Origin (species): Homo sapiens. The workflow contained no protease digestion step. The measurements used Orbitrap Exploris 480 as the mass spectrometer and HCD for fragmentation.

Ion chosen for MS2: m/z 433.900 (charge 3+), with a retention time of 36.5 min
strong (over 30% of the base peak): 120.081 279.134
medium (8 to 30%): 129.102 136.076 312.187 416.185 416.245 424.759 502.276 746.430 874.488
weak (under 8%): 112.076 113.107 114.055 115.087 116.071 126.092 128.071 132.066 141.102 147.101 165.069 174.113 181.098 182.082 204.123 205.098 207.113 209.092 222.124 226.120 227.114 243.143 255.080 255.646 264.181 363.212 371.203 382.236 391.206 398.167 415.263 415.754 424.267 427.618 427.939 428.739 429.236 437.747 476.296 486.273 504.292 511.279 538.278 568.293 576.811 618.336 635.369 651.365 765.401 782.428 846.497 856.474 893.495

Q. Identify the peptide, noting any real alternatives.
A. FSRFLNKQPY
Match probability: 0.99
Not ruled out: none found

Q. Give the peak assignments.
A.
m/z 120.08: immonium F
m/z 279.13: y2
m/z 136.08: immonium Y
m/z 502.28: b8-H2O++
m/z 182.08: y1
m/z 511.28: b8++
m/z 391.21: b3
m/z 371.20: int NKQ
m/z 568.29: y9-NH3++
m/z 576.81: y9++
m/z 538.28: b4
m/z 893.50: b7
m/z 226.12: int QP
m/z 765.40: b6
m/z 363.21: a3
m/z 243.14: int NK
m/z 504.29: int SRFL
m/z 651.37: b5
m/z 207.11: a2

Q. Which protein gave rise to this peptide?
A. Lysosomal protective protein (CTSA, P10619), residues 471 to 480.

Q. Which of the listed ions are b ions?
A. b3, b4, b5, b6, b7 and b8.